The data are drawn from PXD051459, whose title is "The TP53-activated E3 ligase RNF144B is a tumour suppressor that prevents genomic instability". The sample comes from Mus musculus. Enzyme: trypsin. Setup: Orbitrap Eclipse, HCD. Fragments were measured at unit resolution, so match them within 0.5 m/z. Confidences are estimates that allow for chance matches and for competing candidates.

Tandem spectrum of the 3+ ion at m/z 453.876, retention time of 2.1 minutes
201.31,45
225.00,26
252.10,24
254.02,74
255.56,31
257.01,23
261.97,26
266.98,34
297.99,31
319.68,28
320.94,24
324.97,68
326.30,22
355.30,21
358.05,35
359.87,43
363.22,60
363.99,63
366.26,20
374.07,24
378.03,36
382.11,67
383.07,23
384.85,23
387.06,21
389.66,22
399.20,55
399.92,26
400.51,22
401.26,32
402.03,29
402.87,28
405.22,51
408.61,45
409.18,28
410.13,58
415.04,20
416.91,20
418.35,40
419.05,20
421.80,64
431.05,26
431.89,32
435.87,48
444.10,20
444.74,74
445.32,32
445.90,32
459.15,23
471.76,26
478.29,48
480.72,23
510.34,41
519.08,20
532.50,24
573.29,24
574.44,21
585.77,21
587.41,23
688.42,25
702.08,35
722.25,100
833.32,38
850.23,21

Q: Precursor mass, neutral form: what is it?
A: Take the m/z, subtract 1.00728, multiply what remains by 3, and you get 1358.606 Da.

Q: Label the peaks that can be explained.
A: 261.97 = y2 +DK; 363.22 = y3 +T; 478.29 = y4 +D; 722.25 = y6 +DE; 850.23 = y7 +Q; 254.02 = b2 +RP; 324.97 = b3 +A; 382.11 = b4 +G; 510.34 = b5 +Q; 319.68 = b6^2 +Q; 383.07 = b4 13C

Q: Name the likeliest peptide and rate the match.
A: RPAGQQDEDTDK
Probability correct: 99%

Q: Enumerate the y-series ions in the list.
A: y2, y3, y4, y6 and y7.

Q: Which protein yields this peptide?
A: V-type proton ATPase subunit a (Tcirg1, Q91W06), residues 669 to 680.